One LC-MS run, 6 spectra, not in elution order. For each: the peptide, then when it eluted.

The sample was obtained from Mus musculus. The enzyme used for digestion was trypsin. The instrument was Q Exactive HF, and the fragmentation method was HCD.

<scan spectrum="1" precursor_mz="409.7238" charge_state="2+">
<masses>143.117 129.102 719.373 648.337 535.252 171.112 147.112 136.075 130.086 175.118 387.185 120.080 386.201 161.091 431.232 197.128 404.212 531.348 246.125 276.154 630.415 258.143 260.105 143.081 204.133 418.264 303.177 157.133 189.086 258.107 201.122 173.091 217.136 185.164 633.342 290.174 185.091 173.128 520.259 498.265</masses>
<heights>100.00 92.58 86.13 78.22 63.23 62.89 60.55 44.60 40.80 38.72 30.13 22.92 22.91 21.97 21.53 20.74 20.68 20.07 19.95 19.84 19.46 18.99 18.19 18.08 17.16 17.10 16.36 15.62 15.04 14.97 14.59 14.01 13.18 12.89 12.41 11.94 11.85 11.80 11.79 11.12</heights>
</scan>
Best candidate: VALMQEK 99%
Ion assignments:
129.102 y1-H2O
130.086 y1-NH3
143.117 a2
147.112 y1
171.112 b2
258.107 internal QE
258.143 y2-H2O
260.105 internal MQ
276.154 y2
386.201 y3-H2O
387.185 y3-NH3
404.212 y3
535.252 y4
648.337 y5
719.373 y6
Retention time: 24.5 min

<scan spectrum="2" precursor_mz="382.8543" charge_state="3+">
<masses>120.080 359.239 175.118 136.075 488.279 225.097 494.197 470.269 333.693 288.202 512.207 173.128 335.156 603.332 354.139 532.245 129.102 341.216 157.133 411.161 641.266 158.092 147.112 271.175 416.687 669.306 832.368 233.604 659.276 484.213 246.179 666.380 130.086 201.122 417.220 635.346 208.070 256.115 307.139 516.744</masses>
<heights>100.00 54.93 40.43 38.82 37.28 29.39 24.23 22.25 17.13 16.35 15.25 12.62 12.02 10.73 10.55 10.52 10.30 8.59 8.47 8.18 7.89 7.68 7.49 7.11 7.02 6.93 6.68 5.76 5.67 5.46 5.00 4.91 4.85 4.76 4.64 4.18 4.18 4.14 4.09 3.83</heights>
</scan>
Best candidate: SHEGTFEAIR 99%
Ion assignments:
120.080 imm. F
158.092 y1-NH3
175.118 y1
225.097 b2
271.175 y2-NH3
288.202 y2
354.139 b3
359.239 y3
411.161 b4
470.269 y4-H2O
484.213 a5
488.279 y4
494.197 b5-H2O
512.207 b5
635.346 y5
641.266 b6-H2O
659.276 b6
Retention time: 24.7 min

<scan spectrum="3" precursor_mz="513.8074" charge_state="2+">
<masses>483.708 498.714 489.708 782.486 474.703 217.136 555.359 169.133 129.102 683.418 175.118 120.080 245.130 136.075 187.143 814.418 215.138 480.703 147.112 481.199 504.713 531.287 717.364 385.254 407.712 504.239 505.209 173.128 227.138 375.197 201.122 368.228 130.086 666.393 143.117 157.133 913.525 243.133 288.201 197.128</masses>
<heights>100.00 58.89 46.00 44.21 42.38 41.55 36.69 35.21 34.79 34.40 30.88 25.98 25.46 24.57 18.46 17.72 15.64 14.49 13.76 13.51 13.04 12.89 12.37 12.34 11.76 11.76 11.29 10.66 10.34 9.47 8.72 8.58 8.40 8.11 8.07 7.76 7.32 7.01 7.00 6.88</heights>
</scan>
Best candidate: LMVQGLPIR 99%
Ion assignments:
175.118 y1
217.136 a2
245.130 b2
288.201 y2
368.228 y3-NH3
385.254 y3
555.359 y5
666.393 y6-NH3
683.418 y6
782.486 y7
913.525 y8
Retention time: 69.8 min

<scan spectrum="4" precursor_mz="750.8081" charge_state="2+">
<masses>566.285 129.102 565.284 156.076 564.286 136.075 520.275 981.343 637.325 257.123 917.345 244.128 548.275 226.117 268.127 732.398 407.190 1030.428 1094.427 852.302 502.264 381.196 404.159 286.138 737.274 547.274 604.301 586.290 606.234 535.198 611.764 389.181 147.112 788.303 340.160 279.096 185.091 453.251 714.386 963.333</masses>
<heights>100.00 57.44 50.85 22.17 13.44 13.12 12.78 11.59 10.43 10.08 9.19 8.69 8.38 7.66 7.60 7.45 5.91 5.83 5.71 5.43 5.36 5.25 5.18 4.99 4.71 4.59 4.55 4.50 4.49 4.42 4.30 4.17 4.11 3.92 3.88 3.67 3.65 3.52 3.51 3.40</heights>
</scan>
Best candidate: YDKIEDMAMM(+15.99)TH 95%; or YDKIEDMAM(+15.99)MTH 5%
Same sequence; the site is what is uncertain.
Ion assignments (first sequence):
136.075 imm. Y
156.076 y1
257.123 y2
279.096 b2
340.160 y3-CH4SO
389.181 b3-H2O
404.159 y3
407.190 b3
502.264 b4-H2O
520.275 b4
535.198 y4
606.234 y5
611.764 y10 2+
737.274 y6
788.303 y7-CH4SO
852.302 y7
917.345 y8-CH4SO
963.333 y8-H2O
981.343 y8
1030.428 y9-CH4SO
1094.427 y9
Retention time: 51.3 min

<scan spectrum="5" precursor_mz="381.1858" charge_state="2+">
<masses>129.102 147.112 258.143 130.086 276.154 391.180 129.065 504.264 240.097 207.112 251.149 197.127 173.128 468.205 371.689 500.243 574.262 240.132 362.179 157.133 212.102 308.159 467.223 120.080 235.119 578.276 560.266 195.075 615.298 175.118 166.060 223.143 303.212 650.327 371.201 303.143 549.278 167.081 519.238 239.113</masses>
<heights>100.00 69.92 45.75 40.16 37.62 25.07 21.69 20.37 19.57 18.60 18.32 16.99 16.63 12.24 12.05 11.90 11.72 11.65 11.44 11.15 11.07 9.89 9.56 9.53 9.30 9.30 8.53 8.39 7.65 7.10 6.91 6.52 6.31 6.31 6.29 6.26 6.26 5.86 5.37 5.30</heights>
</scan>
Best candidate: AGEDLEK 95%
Ion assignments:
129.065 b2
129.102 y1-H2O
130.086 y1-NH3
147.112 y1
240.097 b3-H2O
258.143 y2-H2O
276.154 y2
308.159 y5-H2O 2+
468.205 b5-H2O
504.264 y4
615.298 y5-H2O
Retention time: 7.7 min

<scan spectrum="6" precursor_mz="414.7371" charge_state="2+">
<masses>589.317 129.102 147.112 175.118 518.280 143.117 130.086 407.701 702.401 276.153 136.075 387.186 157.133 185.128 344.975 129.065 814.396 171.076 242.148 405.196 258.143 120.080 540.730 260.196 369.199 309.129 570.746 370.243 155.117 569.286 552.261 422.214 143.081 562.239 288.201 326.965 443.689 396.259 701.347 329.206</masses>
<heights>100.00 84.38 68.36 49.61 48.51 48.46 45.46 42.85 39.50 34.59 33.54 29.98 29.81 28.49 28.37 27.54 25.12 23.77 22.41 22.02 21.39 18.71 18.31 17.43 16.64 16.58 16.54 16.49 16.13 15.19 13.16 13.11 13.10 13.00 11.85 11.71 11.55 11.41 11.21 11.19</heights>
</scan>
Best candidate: GNHLFLK 98%
Ion assignments:
120.080 imm. F
129.102 y1-H2O
130.086 y1-NH3
147.112 y1
260.196 y2
309.129 b3
329.206 y5 2+
422.214 b4
569.286 b5
Retention time: 28.0 min